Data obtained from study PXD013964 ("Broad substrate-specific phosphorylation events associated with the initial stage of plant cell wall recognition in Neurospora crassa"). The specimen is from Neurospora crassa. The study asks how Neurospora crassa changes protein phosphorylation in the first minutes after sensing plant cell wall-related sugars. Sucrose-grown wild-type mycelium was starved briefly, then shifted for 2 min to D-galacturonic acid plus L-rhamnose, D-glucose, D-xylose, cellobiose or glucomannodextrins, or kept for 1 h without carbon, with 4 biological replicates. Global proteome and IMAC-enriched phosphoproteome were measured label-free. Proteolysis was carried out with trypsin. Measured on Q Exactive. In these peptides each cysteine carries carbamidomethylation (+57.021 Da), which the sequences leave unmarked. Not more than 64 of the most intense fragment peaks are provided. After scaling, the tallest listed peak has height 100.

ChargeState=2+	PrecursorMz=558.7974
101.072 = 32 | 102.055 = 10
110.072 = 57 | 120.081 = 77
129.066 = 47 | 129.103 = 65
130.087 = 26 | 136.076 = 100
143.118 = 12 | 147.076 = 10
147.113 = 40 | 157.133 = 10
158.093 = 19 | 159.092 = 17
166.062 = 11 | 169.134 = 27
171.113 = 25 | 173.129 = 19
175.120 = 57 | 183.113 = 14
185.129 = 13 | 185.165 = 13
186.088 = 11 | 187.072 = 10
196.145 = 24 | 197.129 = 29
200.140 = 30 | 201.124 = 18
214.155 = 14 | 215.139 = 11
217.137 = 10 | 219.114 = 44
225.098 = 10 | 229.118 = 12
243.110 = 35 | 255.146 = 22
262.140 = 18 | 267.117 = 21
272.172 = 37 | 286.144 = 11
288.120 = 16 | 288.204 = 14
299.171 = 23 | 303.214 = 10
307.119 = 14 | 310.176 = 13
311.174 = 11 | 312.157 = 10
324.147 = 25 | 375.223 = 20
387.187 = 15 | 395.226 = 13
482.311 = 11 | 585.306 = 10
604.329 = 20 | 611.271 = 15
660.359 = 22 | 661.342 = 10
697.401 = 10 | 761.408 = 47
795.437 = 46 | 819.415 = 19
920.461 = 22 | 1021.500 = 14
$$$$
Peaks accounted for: y1 = 147.113; y2 = 262.140; y3 = 375.223; y6 = 660.359; y7 = 761.408; b2 = 129.066; b3 = 243.110; y1-H2O = 129.103; y1-NH3 = 130.087; b3-H2O = 225.098; a2 = 101.072; imm. E = 102.055
Leading candidate: GANITGEVLDK 0.99
Molecular formula: C47H81N13O18 | Calculated monoisotopic mass: 1115.5823 Da | Mass error: -1.8 ppm | Cleavages seen: 7 of 10 | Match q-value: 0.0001 | Protein: Mitochondrial import inner membrane translocase subunit TIM44 (tim44, Q1K930) | Measured neutral mass: 1115.580 Da | Order not fixed by the main ion series: G1-A2, G6-V8